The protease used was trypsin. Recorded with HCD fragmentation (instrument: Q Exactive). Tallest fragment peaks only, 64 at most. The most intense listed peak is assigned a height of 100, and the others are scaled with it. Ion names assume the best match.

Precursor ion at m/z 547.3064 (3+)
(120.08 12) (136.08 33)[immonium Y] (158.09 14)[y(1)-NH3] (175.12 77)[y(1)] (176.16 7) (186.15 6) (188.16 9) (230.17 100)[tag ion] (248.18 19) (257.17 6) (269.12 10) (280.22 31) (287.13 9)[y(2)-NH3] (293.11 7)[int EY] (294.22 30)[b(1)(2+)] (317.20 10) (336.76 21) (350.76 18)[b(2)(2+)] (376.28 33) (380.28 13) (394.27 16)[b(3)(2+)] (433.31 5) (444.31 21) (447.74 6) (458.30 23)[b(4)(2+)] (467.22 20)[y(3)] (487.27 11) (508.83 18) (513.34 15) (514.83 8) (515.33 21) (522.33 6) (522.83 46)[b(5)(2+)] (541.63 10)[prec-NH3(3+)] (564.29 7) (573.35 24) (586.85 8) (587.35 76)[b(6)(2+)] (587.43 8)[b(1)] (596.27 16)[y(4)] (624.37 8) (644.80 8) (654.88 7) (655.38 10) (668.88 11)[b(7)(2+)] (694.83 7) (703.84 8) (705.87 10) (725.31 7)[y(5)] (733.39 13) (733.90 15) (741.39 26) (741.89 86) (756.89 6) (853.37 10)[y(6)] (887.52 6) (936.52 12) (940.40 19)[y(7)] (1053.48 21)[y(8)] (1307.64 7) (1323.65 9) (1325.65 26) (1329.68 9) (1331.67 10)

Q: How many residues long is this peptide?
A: Its length is 9 residues.

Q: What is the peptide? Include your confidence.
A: [TMT6plex]-K[TMT6plex]LSQEEYER
Certainty: 0.99

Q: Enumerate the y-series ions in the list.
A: y1, y3, y4, y5, y6, y7 and y8.

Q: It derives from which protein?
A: Transport and Golgi organization protein 1 homolog (MIA3, Q5JRA6), residues 1537 to 1545.